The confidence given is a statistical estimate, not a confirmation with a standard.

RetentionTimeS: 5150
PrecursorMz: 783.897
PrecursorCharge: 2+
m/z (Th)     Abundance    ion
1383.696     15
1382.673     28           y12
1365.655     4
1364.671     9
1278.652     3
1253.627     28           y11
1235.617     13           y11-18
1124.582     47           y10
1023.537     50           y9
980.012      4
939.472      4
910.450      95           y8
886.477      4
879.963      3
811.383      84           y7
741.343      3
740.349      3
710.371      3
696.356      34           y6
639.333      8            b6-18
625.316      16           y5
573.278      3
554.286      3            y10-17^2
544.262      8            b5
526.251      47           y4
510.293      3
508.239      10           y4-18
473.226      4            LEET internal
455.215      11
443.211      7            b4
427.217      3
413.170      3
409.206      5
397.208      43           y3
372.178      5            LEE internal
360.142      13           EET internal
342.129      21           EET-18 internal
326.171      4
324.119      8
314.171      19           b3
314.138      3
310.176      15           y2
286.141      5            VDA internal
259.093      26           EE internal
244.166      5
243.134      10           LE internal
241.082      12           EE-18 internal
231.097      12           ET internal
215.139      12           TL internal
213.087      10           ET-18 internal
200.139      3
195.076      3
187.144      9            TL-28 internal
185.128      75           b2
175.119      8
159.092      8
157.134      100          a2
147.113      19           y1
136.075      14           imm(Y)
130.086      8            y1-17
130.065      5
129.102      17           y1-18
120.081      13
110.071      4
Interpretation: ALEETLVDAVESYK, almost certain, 99%
Chemical formula: C69H111N15O26
Calculated mass: 1565.7825 Da
Intensity explained: 86%
Bonds covered: 12 of 13
Order taken from the database: A1-L2

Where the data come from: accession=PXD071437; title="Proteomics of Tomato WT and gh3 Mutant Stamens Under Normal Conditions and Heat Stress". The sample is from Solanum lycopersicum. Sample conditions: strain: Micro-Tom; material: stamens from 10 mm floral buds. Digestion protease: trypsin. MS used: Q Exactive.